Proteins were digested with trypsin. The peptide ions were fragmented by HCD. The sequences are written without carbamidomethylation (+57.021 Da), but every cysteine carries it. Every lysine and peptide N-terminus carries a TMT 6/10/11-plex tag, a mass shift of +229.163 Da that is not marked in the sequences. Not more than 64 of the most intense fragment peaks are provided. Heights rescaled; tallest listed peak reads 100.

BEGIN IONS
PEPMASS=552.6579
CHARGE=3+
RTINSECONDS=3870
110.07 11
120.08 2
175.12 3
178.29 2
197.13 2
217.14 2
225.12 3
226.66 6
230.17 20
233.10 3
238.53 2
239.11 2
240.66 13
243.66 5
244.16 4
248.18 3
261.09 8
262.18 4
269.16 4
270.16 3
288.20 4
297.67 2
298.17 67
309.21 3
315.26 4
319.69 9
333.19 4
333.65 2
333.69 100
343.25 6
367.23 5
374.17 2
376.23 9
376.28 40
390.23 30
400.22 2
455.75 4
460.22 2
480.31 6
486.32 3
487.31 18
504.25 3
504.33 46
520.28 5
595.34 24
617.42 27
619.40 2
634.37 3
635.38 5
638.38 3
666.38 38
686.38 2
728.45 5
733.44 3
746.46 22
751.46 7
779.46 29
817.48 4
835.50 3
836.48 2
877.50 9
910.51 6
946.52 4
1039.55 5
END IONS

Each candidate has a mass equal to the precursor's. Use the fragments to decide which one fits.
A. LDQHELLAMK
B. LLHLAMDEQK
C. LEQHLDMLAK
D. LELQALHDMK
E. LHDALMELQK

E

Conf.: secure
Peaks accounted for: immonium H = 110.07 | intact tag = 230.17 | int. ME-CO = 233.10 | b(2)++ = 240.66 | y(2)-NH3++ = 244.16 | int. ME = 261.09 | b(3)++ = 298.17 | y(3)++ = 309.21 | a(1) = 315.26 | b(4)++ = 333.69 | b(1) = 343.25 | int. LME = 374.17 | y(1) = 376.28 | b(5)++ = 390.23 | b(6)++ = 455.75 | b(2) = 480.31 | y(2)-H2O = 486.32 | y(2)-NH3 = 487.31 | y(2) = 504.33 | b(7)++ = 520.28 | b(3) = 595.34 | y(3) = 617.42 | a(4) = 638.38 | b(4) = 666.38 | y(4)-H2O = 728.45 | y(4) = 746.46 | a(5) = 751.46 | b(5) = 779.46 | y(5) = 877.50 | b(6) = 910.51 | b(7) = 1039.55